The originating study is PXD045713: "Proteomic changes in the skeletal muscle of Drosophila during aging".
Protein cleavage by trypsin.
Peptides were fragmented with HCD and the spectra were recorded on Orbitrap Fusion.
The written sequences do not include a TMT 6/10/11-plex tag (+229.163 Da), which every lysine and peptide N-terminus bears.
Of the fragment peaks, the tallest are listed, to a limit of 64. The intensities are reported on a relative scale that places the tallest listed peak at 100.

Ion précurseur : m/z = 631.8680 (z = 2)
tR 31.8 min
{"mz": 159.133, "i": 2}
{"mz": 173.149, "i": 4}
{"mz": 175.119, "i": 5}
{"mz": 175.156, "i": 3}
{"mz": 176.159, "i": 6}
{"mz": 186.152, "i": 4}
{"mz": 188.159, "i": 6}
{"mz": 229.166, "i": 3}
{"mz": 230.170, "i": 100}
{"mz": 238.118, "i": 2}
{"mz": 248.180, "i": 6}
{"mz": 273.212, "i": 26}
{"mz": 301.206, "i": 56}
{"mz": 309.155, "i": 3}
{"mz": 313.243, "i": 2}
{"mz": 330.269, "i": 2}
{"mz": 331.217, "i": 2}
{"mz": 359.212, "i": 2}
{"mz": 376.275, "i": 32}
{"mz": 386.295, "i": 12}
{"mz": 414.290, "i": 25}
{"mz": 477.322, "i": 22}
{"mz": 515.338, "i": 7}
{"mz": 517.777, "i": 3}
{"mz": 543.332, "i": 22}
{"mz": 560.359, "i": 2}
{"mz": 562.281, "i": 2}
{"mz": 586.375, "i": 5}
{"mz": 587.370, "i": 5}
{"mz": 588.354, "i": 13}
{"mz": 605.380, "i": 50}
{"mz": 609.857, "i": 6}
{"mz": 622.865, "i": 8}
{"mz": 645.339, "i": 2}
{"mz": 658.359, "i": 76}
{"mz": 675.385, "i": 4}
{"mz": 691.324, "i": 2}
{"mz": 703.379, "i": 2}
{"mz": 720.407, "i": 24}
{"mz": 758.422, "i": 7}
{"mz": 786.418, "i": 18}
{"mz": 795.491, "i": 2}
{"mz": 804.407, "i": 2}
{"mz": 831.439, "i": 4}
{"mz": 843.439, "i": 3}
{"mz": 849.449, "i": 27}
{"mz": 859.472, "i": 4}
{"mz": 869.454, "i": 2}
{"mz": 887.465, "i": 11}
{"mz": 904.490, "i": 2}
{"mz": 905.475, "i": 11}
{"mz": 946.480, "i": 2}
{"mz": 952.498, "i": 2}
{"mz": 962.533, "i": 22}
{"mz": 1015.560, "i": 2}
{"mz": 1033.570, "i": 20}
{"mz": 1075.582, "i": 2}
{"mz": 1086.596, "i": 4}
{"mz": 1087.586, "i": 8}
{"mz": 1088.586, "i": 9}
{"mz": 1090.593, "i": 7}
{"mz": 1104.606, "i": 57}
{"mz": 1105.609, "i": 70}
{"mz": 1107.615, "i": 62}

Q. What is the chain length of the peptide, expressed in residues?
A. Peptide length = 7 residues.

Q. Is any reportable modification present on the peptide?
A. Negative.

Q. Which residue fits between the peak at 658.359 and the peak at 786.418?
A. A residue mass of 128.059, that of glutamine (Q), matches the observed gap of 128.059.

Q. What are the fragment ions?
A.
- 230.170: cleaved tag
- 273.212: a1
- 301.206: b1
- 376.275: y1
- 386.295: a2
- 414.290: b2
- 477.322: y2
- 515.338: a3
- 543.332: b3
- 587.370: y3-H2O
- 588.354: y3-NH3
- 605.380: y3
- 622.865: prec-H2O^2
- 658.359: b4
- 703.379: y4-NH3
- 720.407: y4
- 758.422: a5
- 786.418: b5
- 831.439: y5-H2O
- 849.449: y5
- 859.472: a6
- 869.454: b6-H2O
- 887.465: b6
- 962.533: y6

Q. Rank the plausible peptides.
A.
1. AIEDQTK: 0.99

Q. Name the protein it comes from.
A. Vibrator, isoform B (vib, A0A0B4KGG5), residues 247 to 253.

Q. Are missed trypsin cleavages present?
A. No, none.